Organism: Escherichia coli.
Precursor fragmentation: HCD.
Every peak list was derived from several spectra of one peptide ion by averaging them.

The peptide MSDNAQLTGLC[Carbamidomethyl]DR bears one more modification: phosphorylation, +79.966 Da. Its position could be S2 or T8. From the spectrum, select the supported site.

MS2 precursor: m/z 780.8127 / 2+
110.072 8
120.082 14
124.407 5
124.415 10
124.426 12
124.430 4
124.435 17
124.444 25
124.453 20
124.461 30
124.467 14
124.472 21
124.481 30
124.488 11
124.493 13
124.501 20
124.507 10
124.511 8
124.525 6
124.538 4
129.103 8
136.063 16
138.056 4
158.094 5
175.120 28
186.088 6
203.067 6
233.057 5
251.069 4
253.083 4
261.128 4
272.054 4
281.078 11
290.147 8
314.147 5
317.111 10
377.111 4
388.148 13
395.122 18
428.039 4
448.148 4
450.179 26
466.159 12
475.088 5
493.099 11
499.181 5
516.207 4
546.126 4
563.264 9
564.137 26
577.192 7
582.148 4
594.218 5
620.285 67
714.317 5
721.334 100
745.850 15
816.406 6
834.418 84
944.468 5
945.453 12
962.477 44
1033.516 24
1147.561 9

Localization to S2 is in line with y6 at 721.334, y7 at 834.418 and y8 at 962.477; localization to T8 is not. S2 carries the modification: MS[Phospho]DNAQLTGLC[Carbamidomethyl]DR.

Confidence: confident, 99%
Peak identities: 721.33 (y6), 834.42 (y7), 620.29 (y5), 962.48 (y8), 175.12 (y1), 450.18 (y3), 1033.52 (y9), 945.45 (y8-17), 563.26 (y4), 1147.56 (y10), 290.15 (y2), 186.09 (NA internal), 816.41 (y7-18), 944.47 (y8-18), 314.15 (NAQ internal), 158.09 (y1-17)